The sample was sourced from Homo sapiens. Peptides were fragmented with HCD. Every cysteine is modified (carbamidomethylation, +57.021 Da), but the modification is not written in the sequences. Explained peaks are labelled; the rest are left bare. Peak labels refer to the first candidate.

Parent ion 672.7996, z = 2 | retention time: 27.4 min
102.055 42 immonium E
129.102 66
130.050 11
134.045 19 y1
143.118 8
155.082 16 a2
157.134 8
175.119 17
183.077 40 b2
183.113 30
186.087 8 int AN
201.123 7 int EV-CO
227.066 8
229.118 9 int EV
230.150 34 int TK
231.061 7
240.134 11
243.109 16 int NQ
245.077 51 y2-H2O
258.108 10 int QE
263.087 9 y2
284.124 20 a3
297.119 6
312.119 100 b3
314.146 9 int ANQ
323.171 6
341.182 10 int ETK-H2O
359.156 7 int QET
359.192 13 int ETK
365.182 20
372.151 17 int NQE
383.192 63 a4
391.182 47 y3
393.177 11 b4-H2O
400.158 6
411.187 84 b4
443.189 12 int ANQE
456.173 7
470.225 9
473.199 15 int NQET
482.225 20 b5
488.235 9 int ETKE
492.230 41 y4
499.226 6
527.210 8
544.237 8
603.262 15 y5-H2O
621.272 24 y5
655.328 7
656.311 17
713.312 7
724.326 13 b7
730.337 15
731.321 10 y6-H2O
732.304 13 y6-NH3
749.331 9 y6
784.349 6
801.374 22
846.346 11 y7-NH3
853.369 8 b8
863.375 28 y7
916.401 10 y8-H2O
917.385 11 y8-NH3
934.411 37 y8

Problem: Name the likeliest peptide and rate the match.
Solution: (-17.03)-QAEVANQETKED
Conf.: 99%

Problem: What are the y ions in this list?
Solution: y1, y2, y3, y4, y5, y6, y7 and y8.

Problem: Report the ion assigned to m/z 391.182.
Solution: The annotation at m/z 391.182 is y3, which stands for the last 3 residues (KED), charge 1+.